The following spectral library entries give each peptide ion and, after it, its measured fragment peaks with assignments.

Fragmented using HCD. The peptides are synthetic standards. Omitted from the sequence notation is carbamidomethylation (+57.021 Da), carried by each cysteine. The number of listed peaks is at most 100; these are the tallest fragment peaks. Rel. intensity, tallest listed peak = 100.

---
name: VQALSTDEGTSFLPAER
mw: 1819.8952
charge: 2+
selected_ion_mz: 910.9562
mz: [117.10,175.12,211.11,228.13,282.15,299.17,304.16,360.13,368.19,375.20,384.26,386.21,404.25,412.26,429.14,431.16,447.15,469.24,472.25,481.28,488.24,499.29,548.22,550.23,560.22,566.23,568.24,576.21,578.23,582.33,585.33,594.22,596.23,600.34,613.33,613.82,614.32,686.86,705.33,715.36,716.36,730.38,732.40,761.87,779.39,788.39,797.39,797.90,808.39,814.44,815.43,816.42,819.43,826.39,843.42,844.41,852.42,861.42,883.41,884.42,892.94,901.44,901.95,903.38,920.48,977.50,984.46,1002.48,1007.48,1009.47,1015.53,1071.49,1089.51,1106.55,1122.54,1200.55,1208.60,1210.60,1218.57,1221.58,1225.65,1236.57,1304.59,1313.64,1314.60,1322.62,1331.65,1349.66,1350.64,1372.71,1373.63,1391.64,1409.65,1505.71,1517.75,1522.73,1523.76,1575.76,1593.78,1646.77]
h: [1.42,4.30,3.12,21.54,1.33,32.60,1.98,1.53,1.71,2.18,7.74,2.54,1.40,18.84,5.56,2.09,2.61,1.89,100.00,3.38,1.65,5.90,1.68,1.35,3.17,1.30,1.51,5.64,4.47,2.93,20.68,3.24,1.32,3.87,5.23,2.69,1.81,3.79,1.37,5.82,1.26,1.27,9.01,2.26,1.80,4.51,16.07,2.54,1.58,3.77,3.02,2.00,15.58,2.14,1.80,9.01,2.03,3.49,1.41,1.86,15.63,8.65,38.35,1.26,8.24,23.26,3.18,6.23,1.34,1.24,2.38,2.73,2.54,12.61,2.27,2.53,1.53,7.16,7.36,17.23,18.23,6.38,1.57,3.77,1.25,22.76,11.31,30.47,4.26,1.21,4.58,2.13,46.74,1.20,1.40,14.04,1.75,1.37,23.41,1.52]
label: [null,"y1","b2-NH3","b2","b3-NH3","b3","y2",null,null,"y3","a4",null,null,"b4",null,null,null,null,"y4","b5-H2O",null,"b5",null,null,null,null,null,null,null,"b6-H2O","y5",null,null,"b6",null,null,null,null,"y13++","b7",null,null,"y6","y14++",null,"y15-H2O++","y15++",null,null,null,null,null,"y7","b8-H2O",null,"b8","y16-H2O++","y16++","b9-H2O",null,null,null,"prec-H2O++",null,"y8","y9","b10-H2O","b10",null,null,null,"b11-H2O","b11","y10",null,null,null,null,"b12-H2O","y11",null,"b12",null,null,null,"y12","b13-H2O","b13",null,null,null,"y13-H2O","y13","y14-NH3","b15","y14",null,"y15-H2O","y15",null]
Match probability: 0.99

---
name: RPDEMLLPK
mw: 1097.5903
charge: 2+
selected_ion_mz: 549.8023
mz: [129.10,147.11,157.11,226.16,244.17,244.35,254.16,357.25,369.19,371.68,428.22,463.79,476.75,498.23,520.28,520.78,540.80,541.29,546.21,553.43,601.38,629.27,714.36,730.42,731.43,742.35,827.44,845.45,855.44,942.49,970.50,1039.55]
h: [4.71,3.01,2.54,12.59,100.00,1.15,6.50,5.06,8.62,1.50,2.57,2.72,1.41,2.29,5.17,1.67,13.85,11.07,1.17,1.27,1.77,2.76,1.28,5.90,1.24,16.67,5.20,3.41,93.16,2.32,3.17,1.80]
label: ["y1-H2O","y1",null,"y2-H2O","y2",null,"b2","y3","b3","b6++","b7++",null,"b8++","b4",null,null,"prec-H2O++","prec-NH3++",null,null,"y5","b5","a6","y6",null,"b6","a7","y7","b7","y8",null,null]
Match probability: 0.99